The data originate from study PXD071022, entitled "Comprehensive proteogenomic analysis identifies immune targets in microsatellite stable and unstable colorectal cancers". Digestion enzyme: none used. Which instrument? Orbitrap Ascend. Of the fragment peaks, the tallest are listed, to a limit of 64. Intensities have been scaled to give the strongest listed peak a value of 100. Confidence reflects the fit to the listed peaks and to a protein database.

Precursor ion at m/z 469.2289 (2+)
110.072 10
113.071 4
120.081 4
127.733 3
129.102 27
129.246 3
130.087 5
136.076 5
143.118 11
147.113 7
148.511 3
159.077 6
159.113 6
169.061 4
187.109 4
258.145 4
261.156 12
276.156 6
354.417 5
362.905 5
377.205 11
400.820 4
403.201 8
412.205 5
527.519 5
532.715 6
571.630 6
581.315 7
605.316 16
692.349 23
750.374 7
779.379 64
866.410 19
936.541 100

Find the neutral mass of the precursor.
936.443 Da, calculated as (m/z − 1.00728) × 2.

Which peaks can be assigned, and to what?
147.113 -> y1, 276.156 -> y2, 377.205 -> y3, 605.316 -> y5, 692.349 -> y6, 779.379 -> y7, 866.410 -> y8, 159.077 -> b2, 129.102 -> y1-H2O, 130.087 -> y1-NH3, 258.145 -> y2-H2O

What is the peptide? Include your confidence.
{"ASSSDITEK": "99%"}

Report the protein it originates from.
Kinesin-like protein KIF11 (KIF11, P52732), residues 857 to 865.

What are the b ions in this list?
b2.

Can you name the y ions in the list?
y1, y2, y3, y5, y6, y7 and y8.